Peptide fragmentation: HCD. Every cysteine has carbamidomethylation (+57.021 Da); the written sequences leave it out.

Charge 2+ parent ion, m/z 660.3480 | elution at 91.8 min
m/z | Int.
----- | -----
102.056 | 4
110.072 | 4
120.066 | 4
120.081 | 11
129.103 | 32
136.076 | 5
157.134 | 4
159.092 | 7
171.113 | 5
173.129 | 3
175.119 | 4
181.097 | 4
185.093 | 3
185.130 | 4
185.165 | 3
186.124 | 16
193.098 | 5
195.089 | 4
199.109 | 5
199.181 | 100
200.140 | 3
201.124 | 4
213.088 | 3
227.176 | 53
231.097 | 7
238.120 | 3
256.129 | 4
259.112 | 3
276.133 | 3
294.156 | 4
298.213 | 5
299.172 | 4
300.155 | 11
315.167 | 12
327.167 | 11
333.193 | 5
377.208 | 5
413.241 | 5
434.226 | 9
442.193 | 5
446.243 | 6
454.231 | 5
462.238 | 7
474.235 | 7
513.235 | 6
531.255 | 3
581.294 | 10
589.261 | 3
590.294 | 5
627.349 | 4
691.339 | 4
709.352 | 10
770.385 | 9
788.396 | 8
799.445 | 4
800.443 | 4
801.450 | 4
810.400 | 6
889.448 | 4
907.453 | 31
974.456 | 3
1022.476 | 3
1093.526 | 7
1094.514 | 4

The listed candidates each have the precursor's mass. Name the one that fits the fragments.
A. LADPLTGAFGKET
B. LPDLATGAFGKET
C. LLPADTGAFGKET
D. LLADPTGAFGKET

Pick D, LLADPTGAFGKET.

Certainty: 99%
Annotation: a2 (199.181) | b2 (227.176) | y9 (907.453) | GK internal (186.124) | GKE internal (315.167) | PTGA internal (327.167) | LAD internal (300.155) | Imm-F (120.081) | y5 (581.294) | y7 (709.352) | y4 (434.226) | y2-18 (231.097) | FGKE internal (462.238) | y11 (1093.526) | PTGAF internal (474.235) | y8 (810.400) | PT-28 internal (171.113) | b4 (413.241) | FGK internal (333.193) | y9^2+ (454.231) | PT internal (199.109) | b3 (298.213) | y3 (377.208) | LA internal (185.130) | y9-18 (889.448) | PTG internal (256.129) | y1-18 (102.056) | LA-28 internal (157.134) | y1 (120.066) | PT-18 internal (181.097) | y7-18 (691.339) | DP internal (213.088) | DP-28 internal (185.093) | PTG-18 internal (238.120) | y10 (1022.476) | PTGAFG internal (531.255) | GAF internal (276.133)